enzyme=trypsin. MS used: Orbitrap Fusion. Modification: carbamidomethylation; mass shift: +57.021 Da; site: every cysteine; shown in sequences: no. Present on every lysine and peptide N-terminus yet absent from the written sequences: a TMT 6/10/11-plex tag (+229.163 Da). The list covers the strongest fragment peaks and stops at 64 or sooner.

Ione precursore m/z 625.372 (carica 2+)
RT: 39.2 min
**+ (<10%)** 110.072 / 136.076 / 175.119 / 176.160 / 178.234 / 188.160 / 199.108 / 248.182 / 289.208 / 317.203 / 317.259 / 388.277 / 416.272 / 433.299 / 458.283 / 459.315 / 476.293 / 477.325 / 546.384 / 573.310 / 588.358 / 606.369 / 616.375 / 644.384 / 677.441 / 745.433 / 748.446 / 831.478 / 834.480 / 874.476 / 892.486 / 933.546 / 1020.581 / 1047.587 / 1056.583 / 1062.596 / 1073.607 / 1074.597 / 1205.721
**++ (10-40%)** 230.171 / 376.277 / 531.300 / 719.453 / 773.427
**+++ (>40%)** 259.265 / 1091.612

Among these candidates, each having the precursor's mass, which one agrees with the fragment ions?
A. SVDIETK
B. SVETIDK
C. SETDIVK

A
Matching the b and y ions to the spectrum gives 12 for A, 6 for B and 4 for C.

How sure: very strong, 99%
Peak annotations: 376.277 [y1], 477.325 [y2], 606.369 [y3], 719.453 [y4], 834.480 [y5], 933.546 [y6], 317.203 [b1], 416.272 [b2], 531.300 [b3], 644.384 [b4], 773.427 [b5], 874.476 [b6], 459.315 [y2-18], 588.358 [y3-18], 289.208 [a1], 388.277 [a2], 745.433 [a5], 616.375 [prec-18(2+)], 230.171 [tag ion]